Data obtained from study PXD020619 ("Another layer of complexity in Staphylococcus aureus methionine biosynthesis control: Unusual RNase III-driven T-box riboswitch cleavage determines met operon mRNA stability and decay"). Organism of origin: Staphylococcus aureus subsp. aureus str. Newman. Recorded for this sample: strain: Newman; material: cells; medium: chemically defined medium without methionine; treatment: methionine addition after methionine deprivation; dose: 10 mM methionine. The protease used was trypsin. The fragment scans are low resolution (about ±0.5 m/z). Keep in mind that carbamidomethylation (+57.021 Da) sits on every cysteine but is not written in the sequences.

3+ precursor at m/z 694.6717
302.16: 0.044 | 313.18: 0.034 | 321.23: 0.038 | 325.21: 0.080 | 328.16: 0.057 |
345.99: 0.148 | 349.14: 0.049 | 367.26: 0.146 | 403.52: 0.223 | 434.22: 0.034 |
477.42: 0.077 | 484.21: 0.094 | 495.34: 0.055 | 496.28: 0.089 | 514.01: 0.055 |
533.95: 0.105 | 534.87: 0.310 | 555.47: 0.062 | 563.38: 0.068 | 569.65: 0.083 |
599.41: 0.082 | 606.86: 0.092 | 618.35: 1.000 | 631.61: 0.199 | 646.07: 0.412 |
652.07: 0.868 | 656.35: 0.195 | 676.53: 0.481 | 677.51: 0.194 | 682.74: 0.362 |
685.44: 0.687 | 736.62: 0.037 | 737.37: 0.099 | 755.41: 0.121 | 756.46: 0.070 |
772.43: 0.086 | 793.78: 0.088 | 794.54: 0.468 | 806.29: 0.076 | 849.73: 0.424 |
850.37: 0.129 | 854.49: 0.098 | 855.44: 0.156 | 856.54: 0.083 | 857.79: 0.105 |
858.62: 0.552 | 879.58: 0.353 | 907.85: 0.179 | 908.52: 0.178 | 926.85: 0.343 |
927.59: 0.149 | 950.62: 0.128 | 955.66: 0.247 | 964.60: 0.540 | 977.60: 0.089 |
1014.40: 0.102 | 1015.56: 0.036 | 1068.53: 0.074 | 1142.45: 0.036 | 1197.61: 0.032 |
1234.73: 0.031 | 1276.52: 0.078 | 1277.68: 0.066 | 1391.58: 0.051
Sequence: GATHQNYIEFDDR[+10.0083]AEGIK[+8.0142]
Estimated probability: 99%
Could also be: nothing close
Calculated monoisotopic mass: 2080.9933 Da; Precursor mass error: -0.0 ppm; Explained intensity: 53%; Bond coverage: 13 of 17; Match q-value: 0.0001; Protein match: UDP-N-acetylmuramoyl-L-alanyl-D-glutamate--L-lysine ligase (murE, P65479); Organism: Staphylococcus aureus; Precursor neutral mass: 2080.993 Da
Fragment matches:
302.16: 0.044 ? | 313.18: 0.034 ? | 321.23: 0.038 ? | 325.21: 0.080 y3 | 328.16: 0.057 ? |
345.99: 0.148 ? | 349.14: 0.049 b4-H2O | 367.26: 0.146 b4 | 403.52: 0.223 ? | 434.22: 0.034 ? |
477.42: 0.077 ? | 484.21: 0.094 ? | 495.34: 0.055 b5 | 496.28: 0.089 ? | 514.01: 0.055 ? |
533.95: 0.105 ? | 534.87: 0.310 y9²⁺ | 555.47: 0.062 ? | 563.38: 0.068 ? | 569.65: 0.083 ? |
599.41: 0.082 y10²⁺ | 606.86: 0.092 ? | 618.35: 1.000 y15³⁺ | 631.61: 0.199 ? | 646.07: 0.412 ? |
652.07: 0.868 y16³⁺ | 656.35: 0.195 ? | 676.53: 0.481 ? | 677.51: 0.194 ? | 682.74: 0.362 ? |
685.44: 0.687 ? | 736.62: 0.037 ? | 737.37: 0.099 y12²⁺ | 755.41: 0.121 b7-NH3 | 756.46: 0.070 b7-NH3+i |
772.43: 0.086 b7 | 793.78: 0.088 ? | 794.54: 0.468 y13²⁺ | 806.29: 0.076 ? | 849.73: 0.424 ? |
850.37: 0.129 ? | 854.49: 0.098 ? | 855.44: 0.156 ? | 856.54: 0.083 ? | 857.79: 0.105 ? |
858.62: 0.552 y14²⁺ | 879.58: 0.353 b15²⁺ | 907.85: 0.179 b16²⁺ | 908.52: 0.178 ? | 926.85: 0.343 y15²⁺ |
927.59: 0.149 ? | 950.62: 0.128 ? | 955.66: 0.247 b17-H2O²⁺ | 964.60: 0.540 b17²⁺ | 977.60: 0.089 y16²⁺ |
1014.40: 0.102 b9 | 1015.56: 0.036 b9+i | 1068.53: 0.074 y9 | 1142.45: 0.036 ? | 1197.61: 0.032 y10 |
1234.73: 0.031 ? | 1276.52: 0.078 b11 | 1277.68: 0.066 b11+i | 1391.58: 0.051 b12